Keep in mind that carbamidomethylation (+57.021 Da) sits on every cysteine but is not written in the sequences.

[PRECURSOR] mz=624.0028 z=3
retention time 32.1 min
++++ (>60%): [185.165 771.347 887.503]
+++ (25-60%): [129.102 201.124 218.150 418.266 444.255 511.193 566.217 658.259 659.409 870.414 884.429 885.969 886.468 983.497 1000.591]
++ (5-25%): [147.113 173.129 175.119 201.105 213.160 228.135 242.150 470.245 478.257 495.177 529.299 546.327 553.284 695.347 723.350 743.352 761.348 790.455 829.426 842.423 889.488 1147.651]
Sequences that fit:
1) VLD(-18.01)FEHFLPMLQTVAK: likely, 70%
2) VLDFE(-18.01)HFLPMLQTVAK: long shot, 20%
3) something else: long shot, 10%
Protein: Myosin light polypeptide 6 (MYL6, P60660) | Organism: Homo sapiens
Labelled peaks for the first candidate: 129.102 is y1-H2O | 147.113 is y1 | 185.165 is a2 | 201.124 is y2-NH3 | 213.160 is b2 | 218.150 is y2 | 242.150 is int(LQ) | 418.266 is y4 | 444.255 is y8++ | 470.245 is int(PMLQ) | 511.193 is int(D(-18.01)FEH) | 529.299 is y5-NH3 | 546.327 is y5 | 553.284 is y14+++ | 659.409 is y6 | 695.347 is a6 | 723.350 is b6 | 790.455 is y7 | 829.426 is y14++ | 842.423 is a7 | 870.414 is b7 | 885.969 is y15++ | 886.468 is y15++ isotope | 887.503 is y8 | 983.497 is b8 | 1000.591 is y9 | 1147.651 is y10

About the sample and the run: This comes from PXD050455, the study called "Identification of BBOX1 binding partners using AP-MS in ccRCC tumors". Taxonomy: Homo sapiens. Sample details: material: cell-derived xenograft tumor; extract: HA-agarose immunoprecipitate, tryptic digest. Protease used: trypsin. Instrument = Q Exactive HF; fragmentation = HCD.